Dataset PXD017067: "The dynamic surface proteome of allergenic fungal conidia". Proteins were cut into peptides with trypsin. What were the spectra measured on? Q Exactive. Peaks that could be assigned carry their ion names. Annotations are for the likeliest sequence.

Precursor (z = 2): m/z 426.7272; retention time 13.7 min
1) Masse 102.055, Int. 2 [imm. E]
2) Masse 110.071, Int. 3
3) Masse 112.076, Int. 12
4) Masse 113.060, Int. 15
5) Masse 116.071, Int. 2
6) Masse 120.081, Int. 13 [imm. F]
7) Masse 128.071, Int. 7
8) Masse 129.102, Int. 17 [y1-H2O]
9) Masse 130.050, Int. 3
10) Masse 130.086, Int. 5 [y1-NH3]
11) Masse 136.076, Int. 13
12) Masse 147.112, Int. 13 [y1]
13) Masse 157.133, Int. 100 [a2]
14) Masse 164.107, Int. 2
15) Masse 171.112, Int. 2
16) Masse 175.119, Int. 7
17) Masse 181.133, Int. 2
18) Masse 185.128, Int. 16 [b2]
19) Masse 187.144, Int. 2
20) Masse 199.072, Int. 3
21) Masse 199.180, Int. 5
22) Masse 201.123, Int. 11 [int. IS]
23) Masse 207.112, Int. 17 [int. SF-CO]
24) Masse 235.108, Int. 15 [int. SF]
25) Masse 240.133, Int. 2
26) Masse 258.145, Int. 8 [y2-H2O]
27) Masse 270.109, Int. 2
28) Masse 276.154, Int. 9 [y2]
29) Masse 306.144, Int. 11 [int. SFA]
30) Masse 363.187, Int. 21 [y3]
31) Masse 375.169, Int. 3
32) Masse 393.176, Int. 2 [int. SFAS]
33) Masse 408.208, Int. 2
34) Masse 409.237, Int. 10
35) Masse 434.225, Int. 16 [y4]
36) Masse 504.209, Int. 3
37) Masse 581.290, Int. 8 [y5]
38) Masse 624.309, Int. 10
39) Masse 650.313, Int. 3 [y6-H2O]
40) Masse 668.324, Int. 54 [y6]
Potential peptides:
1. AISFASEK [firm]
Modified residues: none | Error: +1.1 ppm | Intensity explained: 76% | Measured neutral mass: 851.440 Da | Stretches of unproven order: A1-I2